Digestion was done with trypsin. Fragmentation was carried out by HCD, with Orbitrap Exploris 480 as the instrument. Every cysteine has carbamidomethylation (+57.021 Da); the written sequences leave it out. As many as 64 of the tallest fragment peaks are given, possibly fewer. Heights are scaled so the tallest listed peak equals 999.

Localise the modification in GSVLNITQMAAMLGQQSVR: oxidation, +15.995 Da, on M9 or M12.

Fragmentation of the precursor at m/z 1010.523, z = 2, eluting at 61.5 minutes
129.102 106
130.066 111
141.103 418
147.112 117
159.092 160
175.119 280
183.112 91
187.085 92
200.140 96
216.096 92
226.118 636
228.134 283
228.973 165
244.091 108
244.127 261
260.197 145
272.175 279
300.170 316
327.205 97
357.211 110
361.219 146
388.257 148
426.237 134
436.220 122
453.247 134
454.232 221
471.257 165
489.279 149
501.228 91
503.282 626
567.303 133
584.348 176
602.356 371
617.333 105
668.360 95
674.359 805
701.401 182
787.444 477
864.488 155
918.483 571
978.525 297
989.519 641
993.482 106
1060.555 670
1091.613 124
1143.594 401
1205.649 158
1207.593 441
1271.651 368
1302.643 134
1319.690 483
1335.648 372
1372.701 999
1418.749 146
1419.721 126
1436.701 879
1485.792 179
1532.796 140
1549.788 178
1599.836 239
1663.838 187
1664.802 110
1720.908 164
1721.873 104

Fits M9, not M12: y8+ at 918.483, y9+ at 989.519 and y10+ at 1060.555. M9 carries the modification: GSVLNITQM[+15.9949]AAMLGQQSVR.

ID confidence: 99%
Peak assignments: y1+ = 175.119, y3+ = 361.219, y4+ = 489.279, y5+ = 617.333, y6+ = 674.359, y7+ = 787.444, y8+ = 918.483, y9+ = 989.519, y10+ = 1060.555, y11+ = 1207.593, y12+ = 1335.648, y13+ = 1436.701, y14+ = 1549.788, y15+ = 1663.838, b3+ = 244.127, b4+ = 357.211, b5+ = 471.257, y11-CH4SO+ = 1143.594, y12-CH4SO+ = 1271.651, y13-CH4SO+ = 1372.701, y14-CH4SO+ = 1485.792, y15-CH4SO+ = 1599.836, b3-H2O+ = 226.118, b5-H2O+ = 453.247, b5-NH3+ = 454.232, b7-NH3+ = 668.360, parent-CH4SO++ = 978.525, int. LN-CO = 200.140, int. QS = 216.096, int. LN = 228.134, int. VLN = 327.205